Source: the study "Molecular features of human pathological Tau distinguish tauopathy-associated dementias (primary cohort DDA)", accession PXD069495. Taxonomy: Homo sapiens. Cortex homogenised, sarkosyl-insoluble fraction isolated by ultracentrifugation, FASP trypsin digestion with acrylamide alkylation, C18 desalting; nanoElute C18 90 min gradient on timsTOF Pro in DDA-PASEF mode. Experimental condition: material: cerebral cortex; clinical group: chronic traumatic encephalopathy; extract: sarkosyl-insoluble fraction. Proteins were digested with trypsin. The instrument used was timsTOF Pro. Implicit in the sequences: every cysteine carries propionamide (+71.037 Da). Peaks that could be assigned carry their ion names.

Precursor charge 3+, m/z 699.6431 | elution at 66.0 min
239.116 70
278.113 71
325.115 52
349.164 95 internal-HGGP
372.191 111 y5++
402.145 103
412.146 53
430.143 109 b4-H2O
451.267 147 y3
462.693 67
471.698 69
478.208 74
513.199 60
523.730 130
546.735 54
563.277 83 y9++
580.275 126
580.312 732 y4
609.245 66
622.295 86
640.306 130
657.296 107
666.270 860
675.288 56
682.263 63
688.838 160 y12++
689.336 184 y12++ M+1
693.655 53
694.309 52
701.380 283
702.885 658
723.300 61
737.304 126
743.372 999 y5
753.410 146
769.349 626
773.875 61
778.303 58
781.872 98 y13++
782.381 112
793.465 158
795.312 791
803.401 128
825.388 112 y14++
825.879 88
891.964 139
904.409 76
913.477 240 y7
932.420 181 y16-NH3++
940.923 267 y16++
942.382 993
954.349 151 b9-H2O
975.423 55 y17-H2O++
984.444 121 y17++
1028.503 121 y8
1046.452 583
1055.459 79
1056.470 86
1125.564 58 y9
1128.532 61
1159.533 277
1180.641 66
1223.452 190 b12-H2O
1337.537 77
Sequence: ESGCSWHGGPDGLYEYLR (near certain)
Modified residues: only the fixed ones | Formula: C92H129N25O30S | Mass error: +0.8 ppm | Bond coverage: 11 of 17 | Order taken from the database: G3-C4, H7-G9, G12-L13, Y16-R18